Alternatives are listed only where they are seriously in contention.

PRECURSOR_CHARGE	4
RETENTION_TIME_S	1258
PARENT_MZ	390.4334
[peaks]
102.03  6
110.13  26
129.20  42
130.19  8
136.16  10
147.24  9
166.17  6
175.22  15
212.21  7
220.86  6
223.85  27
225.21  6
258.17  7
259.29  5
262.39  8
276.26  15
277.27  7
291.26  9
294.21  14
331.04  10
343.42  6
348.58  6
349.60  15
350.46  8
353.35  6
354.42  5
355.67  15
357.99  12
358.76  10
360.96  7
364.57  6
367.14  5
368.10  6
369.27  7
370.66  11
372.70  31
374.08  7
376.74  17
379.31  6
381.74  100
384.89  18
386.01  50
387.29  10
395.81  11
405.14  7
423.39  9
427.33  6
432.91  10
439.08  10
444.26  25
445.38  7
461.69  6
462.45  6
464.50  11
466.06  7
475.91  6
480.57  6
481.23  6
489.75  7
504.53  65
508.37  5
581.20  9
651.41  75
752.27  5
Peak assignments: 110.13 -> imm(H), 129.20 -> a1, 175.22 -> y1, 276.26 -> b2-H2O or b4^2, 291.26 -> y5^2, 294.21 -> b2, 355.67 -> y6^2, 369.27 -> y3-H2O, 372.70 -> b10^3, 376.74 -> b7^2, 386.01 -> parent-H2O^4, 387.29 -> y3, 423.39 -> b3, 432.91 -> y8^2, 444.26 -> y4, 445.38 -> y4 isotope, 489.75 -> b9^2, 504.53 -> y10^2, 581.20 -> y5, 752.27 -> b7
Call: RHEQSGGPEHGPDR
Chance of being right: 99%
PTMs: none; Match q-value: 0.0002; Protein: pre-mRNA 3' end processing protein WDR33 (Wdr33, Q8K4P0); Position in protein: 968-981; Protein's organism: Mus musculus; Measured neutral mass: 1557.704 Da

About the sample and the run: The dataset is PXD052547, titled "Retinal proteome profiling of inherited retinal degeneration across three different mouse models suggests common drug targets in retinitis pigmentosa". Sample from Mus musculus. Experimental condition: material: retina; genotype: RhoP23H/WT heterozygous; health: retinitis pigmentosa model (autosomal dominant). Proteolysis was carried out with trypsin. Instrument: Orbitrap Fusion Lumos (fragmentation by HCD). MS2 resolution: low (0.5 m/z tolerance).